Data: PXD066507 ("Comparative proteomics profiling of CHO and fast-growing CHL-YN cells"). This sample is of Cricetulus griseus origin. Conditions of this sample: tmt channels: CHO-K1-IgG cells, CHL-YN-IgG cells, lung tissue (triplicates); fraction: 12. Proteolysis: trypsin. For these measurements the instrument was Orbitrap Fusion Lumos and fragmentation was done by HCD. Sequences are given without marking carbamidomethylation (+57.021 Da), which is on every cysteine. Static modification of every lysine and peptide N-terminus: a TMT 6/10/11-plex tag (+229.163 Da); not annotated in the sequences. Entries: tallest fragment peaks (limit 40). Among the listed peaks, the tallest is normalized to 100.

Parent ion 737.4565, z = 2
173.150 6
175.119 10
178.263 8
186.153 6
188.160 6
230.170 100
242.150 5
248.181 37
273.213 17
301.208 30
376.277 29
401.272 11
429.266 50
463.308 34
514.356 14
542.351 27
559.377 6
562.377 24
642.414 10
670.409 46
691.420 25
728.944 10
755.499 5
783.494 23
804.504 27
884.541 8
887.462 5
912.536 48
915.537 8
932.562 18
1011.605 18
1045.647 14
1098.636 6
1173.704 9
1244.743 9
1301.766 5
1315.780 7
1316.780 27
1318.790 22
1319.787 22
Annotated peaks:
y1	376.277
y2	463.308
y3	562.377
y4	691.420
y5	804.504
y6	932.562
y7	1045.647
y8	1173.704
b1	301.208
b2	429.266
b3	542.351
b4	670.409
b5	783.494
b6	912.536
b7	1011.605
b8	1098.636
y6-NH3	915.537
a1	273.213
a2	401.272
a3	514.356
a4	642.414
a5	755.499
a6	884.541
prec-NH3^2+	728.944
internal QL	242.150
intact tag	230.170
Rank 1: AQLQLEVSK (confidence 99%)
Mods: only the fixed ones
Formula: C60[13C]8H118N14[15N]2O19
Theoretical neutral mass: 1472.8968 Da
Precursor mass error: +1.1 ppm
Bond coverage: 8 of 8
Observed mass: 1472.898 Da